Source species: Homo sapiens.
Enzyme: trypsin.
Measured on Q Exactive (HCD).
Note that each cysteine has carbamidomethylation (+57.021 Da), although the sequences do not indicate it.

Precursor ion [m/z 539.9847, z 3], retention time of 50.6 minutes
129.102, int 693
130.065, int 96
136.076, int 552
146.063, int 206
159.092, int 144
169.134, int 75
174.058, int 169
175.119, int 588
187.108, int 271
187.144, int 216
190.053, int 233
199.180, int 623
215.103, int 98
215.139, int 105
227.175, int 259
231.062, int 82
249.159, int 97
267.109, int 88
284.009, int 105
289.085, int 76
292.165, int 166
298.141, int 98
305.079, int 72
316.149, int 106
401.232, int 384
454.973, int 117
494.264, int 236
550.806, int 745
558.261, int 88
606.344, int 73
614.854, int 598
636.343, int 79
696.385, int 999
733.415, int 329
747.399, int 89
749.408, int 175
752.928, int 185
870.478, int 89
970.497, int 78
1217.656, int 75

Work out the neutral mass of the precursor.
Applying (m/z − 1.00728) × 3 yields 1616.932 Da.

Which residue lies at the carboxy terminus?
Arginine, written R.

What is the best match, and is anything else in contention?
LLYKLADLIERDR - 0.99

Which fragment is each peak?
mz,ion
136.076,imm. Y
175.119,y_1
199.180,a_2
227.175,b_2
292.165,internal YK
401.232,y_6++
494.264,y_8++
550.806,y_9++
558.261,y_4-NH3
606.344,y_10-NH3++
614.854,y_10++
696.385,y_11++
752.928,y_12++
970.497,y_8-NH3

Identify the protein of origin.
Aldehyde dehydrogenase 1A1 (ALDH1A1, P00352), residues 88 to 100.